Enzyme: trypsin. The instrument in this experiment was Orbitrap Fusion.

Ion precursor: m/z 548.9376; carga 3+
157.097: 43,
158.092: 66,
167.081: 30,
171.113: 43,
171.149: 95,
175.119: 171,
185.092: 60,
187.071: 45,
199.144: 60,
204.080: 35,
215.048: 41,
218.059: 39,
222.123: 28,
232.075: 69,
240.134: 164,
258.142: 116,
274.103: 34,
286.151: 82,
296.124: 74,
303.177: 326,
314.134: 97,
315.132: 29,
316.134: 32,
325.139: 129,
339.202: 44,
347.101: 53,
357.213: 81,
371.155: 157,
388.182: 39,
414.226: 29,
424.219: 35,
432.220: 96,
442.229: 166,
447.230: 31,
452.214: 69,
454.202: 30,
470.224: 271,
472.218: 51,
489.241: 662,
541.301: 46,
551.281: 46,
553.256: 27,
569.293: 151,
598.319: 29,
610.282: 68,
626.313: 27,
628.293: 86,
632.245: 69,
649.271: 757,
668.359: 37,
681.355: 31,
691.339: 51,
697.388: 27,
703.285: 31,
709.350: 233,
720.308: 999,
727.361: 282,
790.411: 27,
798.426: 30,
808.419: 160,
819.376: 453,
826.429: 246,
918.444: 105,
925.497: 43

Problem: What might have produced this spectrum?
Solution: {"EKPSEGVVVAC[Carbamidomethyl]GEGAR": "99%"}

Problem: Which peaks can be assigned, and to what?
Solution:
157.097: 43 int. GV,
158.092: 66 y1-NH3+,
167.081: 30 int. PS-H2O,
171.113: 43 int. VA,
171.149: 95 int. VV-CO,
175.119: 171 y1+,
185.092: 60 int. PS,
187.071: 45 int. EG,
199.144: 60 int. VV,
204.080: 35 int. AC[Carbamidomethyl]-CO,
215.048: 41 unassigned,
218.059: 39 int. C[Carbamidomethyl]G,
222.123: 28 unassigned,
232.075: 69 int. AC[Carbamidomethyl],
240.134: 164 b2-H2O+,
258.142: 116 b2+,
274.103: 34 int. SEG,
286.151: 82 y3-NH3+,
296.124: 74 int. PSE-H2O,
303.177: 326 y3+,
314.134: 97 int. PSE,
315.132: 29 int. GEGA,
316.134: 32 y6-H2O++,
325.139: 129 y6++,
339.202: 44 unassigned,
347.101: 53 int. C[Carbamidomethyl]GE,
357.213: 81 unassigned,
371.155: 157 int. PSEG,
388.182: 39 unassigned,
414.226: 29 unassigned,
424.219: 35 b4-H2O+,
432.220: 96 y4+,
442.229: 166 b4+,
447.230: 31 unassigned,
452.214: 69 unassigned,
454.202: 30 unassigned,
470.224: 271 int. PSEGV,
472.218: 51 y5-NH3+,
489.241: 662 y5+,
541.301: 46 unassigned,
551.281: 46 unassigned,
553.256: 27 b5-H2O+,
569.293: 151 int. PSEGVV,
598.319: 29 unassigned,
610.282: 68 b6-H2O+,
626.313: 27 unassigned,
628.293: 86 b6+,
632.245: 69 y6-NH3+,
649.271: 757 y6+,
668.359: 37 unassigned,
681.355: 31 unassigned,
691.339: 51 unassigned,
697.388: 27 unassigned,
703.285: 31 y7-NH3+,
709.350: 233 b7-H2O+,
720.308: 999 y7+,
727.361: 282 b7+,
790.411: 27 unassigned,
798.426: 30 unassigned,
808.419: 160 b8-H2O+,
819.376: 453 y8+,
826.429: 246 b8+,
918.444: 105 y9+,
925.497: 43 b9+

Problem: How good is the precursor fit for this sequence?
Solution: Expected m/z 548.9385; deviation -1.7 ppm.

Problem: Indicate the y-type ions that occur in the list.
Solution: y1, y3, y4, y5, y6, y7, y8 and y9.

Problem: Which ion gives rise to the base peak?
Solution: The identity of the m/z 720.308 peak is y7+: the last 7 residues (ACGEGAR), charge 1+.

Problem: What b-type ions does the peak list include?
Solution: b2, b4, b6, b7, b8 and b9.